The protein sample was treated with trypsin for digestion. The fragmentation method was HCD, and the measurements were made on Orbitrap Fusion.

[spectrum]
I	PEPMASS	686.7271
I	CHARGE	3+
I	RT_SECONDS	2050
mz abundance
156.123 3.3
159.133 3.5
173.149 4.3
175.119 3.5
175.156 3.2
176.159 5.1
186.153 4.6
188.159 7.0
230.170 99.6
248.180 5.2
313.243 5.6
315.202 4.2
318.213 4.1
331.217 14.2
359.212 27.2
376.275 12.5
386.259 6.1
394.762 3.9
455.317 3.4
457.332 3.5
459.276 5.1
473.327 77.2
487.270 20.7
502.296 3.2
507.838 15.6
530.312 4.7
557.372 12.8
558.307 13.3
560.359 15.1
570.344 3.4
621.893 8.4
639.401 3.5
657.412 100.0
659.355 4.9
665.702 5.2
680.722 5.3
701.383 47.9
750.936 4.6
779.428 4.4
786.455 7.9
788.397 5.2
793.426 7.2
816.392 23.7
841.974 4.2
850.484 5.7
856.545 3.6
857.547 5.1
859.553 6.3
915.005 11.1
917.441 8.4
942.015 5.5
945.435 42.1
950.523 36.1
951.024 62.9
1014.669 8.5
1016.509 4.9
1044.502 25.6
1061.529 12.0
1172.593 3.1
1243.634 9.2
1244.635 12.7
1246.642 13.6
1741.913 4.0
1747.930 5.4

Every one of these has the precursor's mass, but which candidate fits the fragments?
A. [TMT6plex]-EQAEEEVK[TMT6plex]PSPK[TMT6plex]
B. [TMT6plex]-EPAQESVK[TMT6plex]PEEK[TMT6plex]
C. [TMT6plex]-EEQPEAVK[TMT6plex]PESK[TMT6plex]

Result: A, [TMT6plex]-EQAEEEVK[TMT6plex]PSPK[TMT6plex]. b and y ions matched: 19 for A, 3 for B and 3 for C.

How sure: 0.99
Peak identities:
230.170 intact tag
331.217 a(1)
359.212 b(1)
376.275 y(1)
455.317 y(2)-18
457.332 VK[TMT6plex] internal
459.276 a(2)
473.327 y(2)
487.270 b(2)
507.838 y(5)^2
530.312 a(3)
557.372 y(6)^2
558.307 b(3)
560.359 y(3)
621.893 y(7)^2
639.401 y(4)-18
657.412 y(4)
680.722 precursor-18^3
701.383 b(8)^2
750.936 y(9)^2
786.455 y(10)^2
788.397 a(5)
793.426 b(10)^2
816.392 b(5)
841.974 y(11)-17^2
850.484 y(11)^2
917.441 a(6)
945.435 b(6)
1014.669 y(5)
1016.509 a(7)
1044.502 b(7)